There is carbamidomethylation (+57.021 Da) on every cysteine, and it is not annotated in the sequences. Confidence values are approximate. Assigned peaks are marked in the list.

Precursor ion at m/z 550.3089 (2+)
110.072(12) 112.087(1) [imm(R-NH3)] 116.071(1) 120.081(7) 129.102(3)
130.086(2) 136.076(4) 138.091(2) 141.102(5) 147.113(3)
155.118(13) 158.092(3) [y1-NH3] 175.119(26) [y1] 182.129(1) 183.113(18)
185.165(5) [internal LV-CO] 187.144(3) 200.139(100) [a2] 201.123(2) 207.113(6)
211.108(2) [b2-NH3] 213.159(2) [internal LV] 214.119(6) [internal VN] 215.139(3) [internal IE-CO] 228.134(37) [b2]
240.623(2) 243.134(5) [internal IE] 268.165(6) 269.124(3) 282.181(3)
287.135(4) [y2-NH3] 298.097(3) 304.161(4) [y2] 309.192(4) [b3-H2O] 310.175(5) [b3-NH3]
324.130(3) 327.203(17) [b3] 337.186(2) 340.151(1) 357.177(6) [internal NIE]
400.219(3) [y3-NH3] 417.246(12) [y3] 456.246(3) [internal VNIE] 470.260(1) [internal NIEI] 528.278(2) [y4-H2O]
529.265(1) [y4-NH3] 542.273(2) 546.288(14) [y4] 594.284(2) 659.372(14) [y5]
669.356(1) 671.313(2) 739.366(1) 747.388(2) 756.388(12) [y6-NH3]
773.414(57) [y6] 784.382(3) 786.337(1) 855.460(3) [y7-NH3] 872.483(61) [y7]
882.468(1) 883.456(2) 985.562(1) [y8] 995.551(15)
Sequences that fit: {"NLVNIEIER": "firm"}
Mods: none
Calculated mass: 1098.6033 Da
Explained intensity: 75%
Bond coverage: 8 of 8
Measured neutral mass: 1098.603 Da

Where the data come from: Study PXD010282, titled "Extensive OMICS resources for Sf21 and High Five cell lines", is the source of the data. Organisms in this study: Spodoptera frugiperda and Trichoplusia ni. Protein digestion was performed with trypsin. These are deconvoluted peaks, so an ion of higher charge, the precursor included, can appear at its 1+ m/z.